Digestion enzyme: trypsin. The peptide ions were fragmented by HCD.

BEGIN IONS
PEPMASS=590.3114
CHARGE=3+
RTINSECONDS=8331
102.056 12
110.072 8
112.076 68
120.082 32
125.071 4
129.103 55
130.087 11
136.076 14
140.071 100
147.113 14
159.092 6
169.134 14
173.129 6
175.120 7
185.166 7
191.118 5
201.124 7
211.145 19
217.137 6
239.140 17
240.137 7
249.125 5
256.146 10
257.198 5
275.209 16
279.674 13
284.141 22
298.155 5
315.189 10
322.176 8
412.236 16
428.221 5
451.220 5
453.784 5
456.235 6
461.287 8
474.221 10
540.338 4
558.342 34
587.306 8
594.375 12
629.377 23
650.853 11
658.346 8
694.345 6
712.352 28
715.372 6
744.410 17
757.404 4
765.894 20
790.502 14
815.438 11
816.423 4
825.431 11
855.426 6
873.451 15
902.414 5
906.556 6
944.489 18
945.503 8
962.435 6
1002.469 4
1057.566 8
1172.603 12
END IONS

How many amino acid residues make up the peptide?
The peptide is 15 residues long.

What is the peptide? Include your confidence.
[Acetyl]-PVTEKDLAEDAPWKK
ID confidence: 0.99

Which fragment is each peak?
147.113	y1
275.209	y2
461.287	y3
558.342	y4
279.674	y4^2
629.377	y5
315.189	y5^2
744.410	y6
873.451	y7
944.489	y8
1057.566	y9
1172.603	y10
650.853	y11^2
715.372	y12^2
765.894	y13^2
815.438	y14^2
140.071	b1
239.140	b2
712.352	b6
825.431	b7
129.103	y1-H2O
130.087	y1-NH3
257.198	y2-H2O
855.426	y7-H2O
428.221	y7-H2O^2
322.176	b3-H2O
451.220	b4-H2O
694.345	b6-H2O
112.076	a1
211.145	a2
173.129	int VT-CO
201.124	int VT
256.146	int PW-CO
284.141	int PW
412.236	int PWK
474.221	int TEKD
102.056	imm. E
159.092	imm. W

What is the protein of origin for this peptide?
Filamin-B (FLNB, O75369), residues 2 to 16.

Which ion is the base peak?
Ion: b1. m/z: 140.071. Corresponds to the first residue (P), charge 1+.